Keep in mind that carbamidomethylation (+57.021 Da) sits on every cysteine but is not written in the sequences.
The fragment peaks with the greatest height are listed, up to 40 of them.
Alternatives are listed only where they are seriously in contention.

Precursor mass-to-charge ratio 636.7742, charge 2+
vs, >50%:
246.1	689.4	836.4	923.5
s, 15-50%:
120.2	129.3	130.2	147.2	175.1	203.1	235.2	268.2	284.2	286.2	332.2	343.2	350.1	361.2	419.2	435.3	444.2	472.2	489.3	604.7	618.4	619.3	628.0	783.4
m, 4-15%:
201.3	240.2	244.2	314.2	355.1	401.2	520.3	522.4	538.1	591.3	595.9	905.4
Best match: DSM[Oxidation]SFAEQDVK
ID confidence: near certain
Theoretical neutral mass: 1271.5340 Da
Precursor error: -0.1 ppm
Bonds covered: 9 of 10
Observed mass: 1271.534 Da
Ions assigned: {"120.2": "immonium F", "147.2": "y1", "175.1": "a2", "203.1": "b2", "246.1": "y2", "332.2": "b3-H2O", "343.2": "y3-H2O", "350.1": "b3", "361.2": "y3", "419.2": "b4-H2O", "472.2": "y4-NH3", "489.3": "y4", "618.4": "y5", "628.0": "parent-H2O^2+", "689.4": "y6", "836.4": "y7", "905.4": "y8-H2O", "923.5": "y8"}

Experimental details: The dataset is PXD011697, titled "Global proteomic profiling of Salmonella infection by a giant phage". Recorded for this sample: organism: Salmonella enterica serovar Typhimurium; material: cells; medium: M9CA medium with glucose. Peptides were produced with trypsin as the protease. The measurements were made on Orbitrap Fusion Lumos. Expect fragment mass errors of up to 0.5 m/z.